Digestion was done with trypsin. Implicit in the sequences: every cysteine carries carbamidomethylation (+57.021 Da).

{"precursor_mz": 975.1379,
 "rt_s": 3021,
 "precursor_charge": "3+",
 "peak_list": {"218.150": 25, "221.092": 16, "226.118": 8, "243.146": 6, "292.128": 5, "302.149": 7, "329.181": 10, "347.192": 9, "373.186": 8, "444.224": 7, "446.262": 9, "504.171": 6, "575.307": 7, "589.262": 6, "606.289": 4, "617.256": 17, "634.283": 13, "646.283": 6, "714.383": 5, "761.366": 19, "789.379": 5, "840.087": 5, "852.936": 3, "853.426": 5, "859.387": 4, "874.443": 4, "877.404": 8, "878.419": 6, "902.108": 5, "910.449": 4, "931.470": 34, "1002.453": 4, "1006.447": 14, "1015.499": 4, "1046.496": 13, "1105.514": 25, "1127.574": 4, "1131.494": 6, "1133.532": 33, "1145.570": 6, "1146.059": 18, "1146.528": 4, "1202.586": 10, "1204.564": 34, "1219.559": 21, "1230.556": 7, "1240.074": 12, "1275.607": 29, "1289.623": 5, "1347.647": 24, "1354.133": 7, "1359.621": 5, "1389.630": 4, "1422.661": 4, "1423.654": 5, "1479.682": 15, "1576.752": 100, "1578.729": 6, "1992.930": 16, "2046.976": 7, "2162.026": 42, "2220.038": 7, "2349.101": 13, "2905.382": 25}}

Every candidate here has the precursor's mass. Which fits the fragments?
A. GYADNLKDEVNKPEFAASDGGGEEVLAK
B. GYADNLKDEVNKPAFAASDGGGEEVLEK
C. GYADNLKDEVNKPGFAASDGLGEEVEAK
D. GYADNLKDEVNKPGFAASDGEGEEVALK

C
Matched b and y ions stand at 15 for A, 14 for B, 28 for C and 22 for D.

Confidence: 99%
Explained peaks:
m/z 218.150: y2
m/z 347.192: y3
m/z 446.262: y4
m/z 575.307: y5
m/z 761.366: y7
m/z 874.443: y8
m/z 931.470: y9
m/z 1046.496: y10
m/z 1133.532: y11
m/z 1204.564: y12
m/z 1275.607: y13
m/z 1422.661: y14
m/z 1479.682: y15
m/z 1576.752: y16
m/z 2046.976: y20
m/z 2162.026: y21
m/z 1145.570: y22++
m/z 221.092: b2
m/z 292.128: b3
m/z 634.283: b6
m/z 877.404: b8
m/z 1006.447: b9
m/z 1105.514: b10
m/z 1219.559: b11
m/z 1347.647: b12
m/z 1992.930: b19
m/z 2220.038: b22
m/z 2349.101: b23
m/z 329.181: y3-H2O
m/z 1015.499: y20-NH3++
m/z 504.171: b5-NH3
m/z 617.256: b6-NH3
m/z 859.387: b8-H2O
m/z 1230.556: b24-H2O++
m/z 606.289: a6
m/z 243.146: int. NK
m/z 302.149: int. PGF
m/z 373.186: int. PGFA
m/z 444.224: int. PGFAA
m/z 1423.654: y14 M+1